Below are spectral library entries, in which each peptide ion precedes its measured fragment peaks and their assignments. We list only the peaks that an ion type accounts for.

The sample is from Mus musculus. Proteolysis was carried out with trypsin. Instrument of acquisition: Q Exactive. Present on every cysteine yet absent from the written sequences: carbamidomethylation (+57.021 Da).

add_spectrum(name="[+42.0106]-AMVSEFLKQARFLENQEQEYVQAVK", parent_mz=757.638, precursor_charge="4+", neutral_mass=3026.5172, mz=[101.07, 102.06, 104.05, 114.06, 120.08, 129.10, 130.09, 136.08, 147.11, 240.10, 245.09, 246.18, 258.11, 299.17, 317.22, 344.16, 428.25, 431.20, 445.27, 473.75, 542.23, 544.34, 707.30, 707.41, 836.45, 947.48, 964.50, 1563.83, 1692.86, 1806.92, 1934.97, 2064.02], int=[301, 473, 695, 102, 654, 846, 184, 874, 305, 183, 706, 128, 223, 87, 254, 459, 124, 87, 334, 138, 218, 332, 87, 817, 999, 456, 797, 391, 883, 964, 824, 495], ann=["Q immonium", "E immonium", "M immonium", "b1", "F immonium", "y1-H2O", "y1-NH3", "Y immonium", "y1", "QE-H2O internal", "b2", "y2", "QE internal", "VQA internal", "y3", "b3", "y4-NH3", "b4", "y4", "y8-H2O^2", "b5-H2O", "y5", "b6", "y6", "y7", "y8-NH3", "y8", "b13", "b14", "b15", "b16", "b17"])
Reliability: very strong

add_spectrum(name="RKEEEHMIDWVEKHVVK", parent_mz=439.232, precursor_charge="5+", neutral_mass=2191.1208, mz=[102.06, 104.05, 110.07, 129.10, 130.09, 147.11, 159.09, 173.13, 237.13, 246.18, 274.12, 302.11, 345.25, 482.31, 721.43, 739.44, 781.39, 791.38, 809.39, 838.52, 912.43, 940.43, 1024.60, 1139.62, 1168.54, 1252.70, 1326.63, 1354.62, 1829.88, 1946.95, 2192.11], int=[71, 101, 159, 414, 128, 169, 172, 42, 43, 52, 61, 53, 38, 162, 44, 65, 256, 51, 772, 134, 41, 565, 84, 185, 486, 53, 97, 142, 161, 79, 999], ann=["E immonium", "M immonium", "H immonium", "y1-H2O", "y1-NH3", "y1", "W immonium", "y3^2", "HV internal", "y2", "DW-CO internal", "DW internal", "y3", "y4", "y6-H2O", "y6", "a6", "b6-H2O", "b6", "y7", "a7", "b7", "y8", "y9", "b9", "y10", "a10", "b10", "b14-H2O", "b15", "precursor"])
Reliability: very strong

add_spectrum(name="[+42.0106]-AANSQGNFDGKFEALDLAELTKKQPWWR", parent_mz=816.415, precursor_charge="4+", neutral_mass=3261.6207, mz=[101.07, 102.06, 114.05, 120.08, 159.09, 185.09, 273.12, 299.13, 386.16, 644.33, 772.39, 778.45, 812.16, 835.94, 900.48, 917.14, 1026.84, 1066.07, 1242.71, 1855.00, 2316.22, 2692.37, 2749.40, 2860.45, 2964.48, 3078.56, 3131.56], int=[48, 43, 52, 224, 63, 100, 39, 43, 51, 103, 64, 64, 47, 53, 50, 43, 53, 77, 39, 162, 126, 117, 999, 230, 670, 209, 169], ann=["Q immonium", "E immonium", "b1", "F immonium", "W immonium", "b2", "ANS internal", "b3", "b4", "y4", "y5", "y12^2", "precursor-NH3^4", "y13^2", "y6", "y23^3", "y26^3", "y17^2", "y9", "y15", "y19", "y22", "y23", "y24-NH3", "y25", "y26", "y27-H2O"])
Reliability: very strong